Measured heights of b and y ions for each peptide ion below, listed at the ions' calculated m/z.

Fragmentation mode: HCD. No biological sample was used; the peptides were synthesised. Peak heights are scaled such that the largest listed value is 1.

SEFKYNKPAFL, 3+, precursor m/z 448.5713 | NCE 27
(132.102 0.330) y1
(217.082 0.440) b2
(279.170 0.130) y2
(364.150 0.020) b3
(447.260 0.170) y4
(490.782 0.220) y8++
(492.245 0.020) b4
(533.272 0.020) b9++
(564.316 1.000) y9++
(575.355 0.070) y5
(606.806 0.050) b10++
(628.837 0.160) y10++
(655.309 0.020) b5
(689.398 0.100) y6
(769.352 0.030) b6
(852.461 0.390) y7
(980.556 0.030) y8

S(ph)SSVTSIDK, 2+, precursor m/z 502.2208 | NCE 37
(147.113 0.400) y1
(255.038 0.050) b2
(262.140 0.620) y2
(342.070 0.020) b3
(375.224 0.170) y3
(462.256 0.370) y4
(563.304 1.000) y5
(662.372 0.230) y6
(749.404 0.050) y7

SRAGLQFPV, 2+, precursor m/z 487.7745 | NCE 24
(215.139 0.920) y2
(307.174 0.030) b6++
(362.207 0.140) y3
(372.199 0.010) b4
(380.709 0.070) b7++
(429.235 0.080) b8++
(485.283 0.030) b5
(613.342 0.270) b6
(760.410 1.000) b7

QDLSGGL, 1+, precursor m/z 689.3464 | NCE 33
(132.102 0.070) y1
(189.123 0.180) y2
(244.093 1.000) b2
(246.145 0.200) y3
(333.177 0.200) y4
(357.177 0.660) b3
(444.209 0.100) b4
(446.261 0.090) y5
(558.252 0.190) b6

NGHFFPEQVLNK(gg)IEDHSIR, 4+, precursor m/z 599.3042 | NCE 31
(175.119 0.080) y1
(256.651 0.020) y4++
(288.203 0.040) y2
(309.131 0.100) b3
(314.164 0.030) y5++
(350.664 0.170) b6++
(375.235 0.090) y3
(409.214 0.030) y9+++
(415.185 0.150) b7++
(435.227 0.060) y7++
(446.909 0.120) y10+++
(456.199 0.180) b4
(479.214 0.210) b8++
(479.932 0.040) y11+++
(512.294 0.150) y4
(528.749 0.070) b9++
(556.296 0.240) y8++
(597.983 0.150) y14+++
(603.267 0.730) b5
(613.318 0.730) y9++
(627.321 0.100) y5
(647.006 0.020) y15+++
(669.860 1.000) y10++
(700.320 0.020) b6
(719.394 0.580) y11++
(756.363 0.260) y6
(783.423 0.160) y12++
(829.363 0.260) b7
(847.945 0.080) y13++
(869.448 0.230) y7
(896.471 0.050) y14++
(957.421 0.290) b8
(1056.490 0.080) b9
(1111.585 0.050) y8
(1225.628 0.030) y9

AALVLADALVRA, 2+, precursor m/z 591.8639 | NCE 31
(143.081 0.090) b2
(246.156 0.090) y2
(256.166 0.810) b3
(345.224 0.080) y3
(355.234 0.360) b4
(414.751 0.010) y8++
(458.309 0.080) y4
(464.285 0.010) y9++
(468.318 0.080) b5
(529.346 0.230) y5
(539.355 0.020) b6
(644.373 0.350) y6
(654.382 0.010) b7
(715.410 0.740) y7
(725.419 0.020) b8
(828.494 1.000) y8
(838.503 0.020) b9
(927.562 0.310) y9
(1040.646 0.040) y10

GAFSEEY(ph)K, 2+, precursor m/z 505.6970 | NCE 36
(129.066 0.150) b2
(147.113 0.130) y1
(276.134 0.060) b3
(390.142 0.800) y2
(441.668 0.020) y6++
(519.185 0.310) y3
(648.228 0.180) y4
(735.260 1.000) y5
(882.328 0.140) y6

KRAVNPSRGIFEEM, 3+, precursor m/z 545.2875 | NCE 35
(150.058 0.700) y1
(279.101 0.030) y2
(285.203 0.020) b2
(455.272 0.040) b8++
(483.783 0.050) b9++
(540.325 0.230) b10++
(569.352 0.060) b5
(613.859 0.400) b11++
(678.381 1.000) b12++
(742.902 0.590) b13++

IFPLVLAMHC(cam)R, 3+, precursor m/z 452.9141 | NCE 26
(175.119 0.070) y1
(236.608 0.010) y3++
(261.160 0.200) b2
(335.150 0.040) y2
(337.647 0.010) y5++
(358.213 0.010) b3
(394.189 0.050) y6++
(443.723 0.240) y7++
(472.209 0.070) y3
(500.265 0.160) y8++
(548.791 1.000) y9++
(603.249 0.100) y4
(622.326 0.080) y10++
(674.286 0.190) y5
(787.370 0.210) y6
(886.439 0.170) y7
(999.523 0.020) y8

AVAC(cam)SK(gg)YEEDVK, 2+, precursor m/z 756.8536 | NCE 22
(147.113 0.100) y1
(171.113 0.110) b2
(242.150 0.060) b3
(246.181 0.160) y2
(361.208 0.060) y3
(402.181 0.060) b4
(490.251 0.080) y4
(619.293 0.090) y5
(634.267 0.030) b10++
(636.282 0.410) y9++
(671.801 1.000) y10++
(721.335 0.040) y11++
(731.350 0.050) b6
(782.357 0.130) y6
(894.414 0.060) b7
(1023.456 0.060) b8
(1024.495 0.090) y7
(1111.527 0.210) y8
(1152.499 0.030) b9
(1267.526 0.140) b10
(1271.557 0.100) y9
(1342.594 0.150) y10
(1366.594 0.110) b11

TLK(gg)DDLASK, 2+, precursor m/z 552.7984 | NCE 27
(147.113 0.070) y1
(215.139 0.230) b2
(234.145 0.150) y2
(305.182 0.090) y3
(418.266 0.090) y4
(445.733 0.360) y7++
(457.277 0.190) b3
(502.275 0.230) y8++
(533.293 0.070) y5
(572.304 0.010) b4
(648.320 0.430) y6
(687.331 0.040) b5
(800.415 0.040) b6
(871.452 0.050) b7
(890.458 1.000) y7
(958.484 0.030) b8
(1003.542 0.030) y8

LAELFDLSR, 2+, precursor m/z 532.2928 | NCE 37
(175.119 0.290) y1
(185.128 0.910) b2
(262.151 0.160) y2
(314.171 0.420) b3
(319.169 0.030) y5++
(375.235 0.830) y3
(427.255 0.020) b4
(490.262 0.490) y4
(637.330 1.000) y5
(750.414 0.650) y6
(879.457 0.710) y7
(950.494 0.470) y8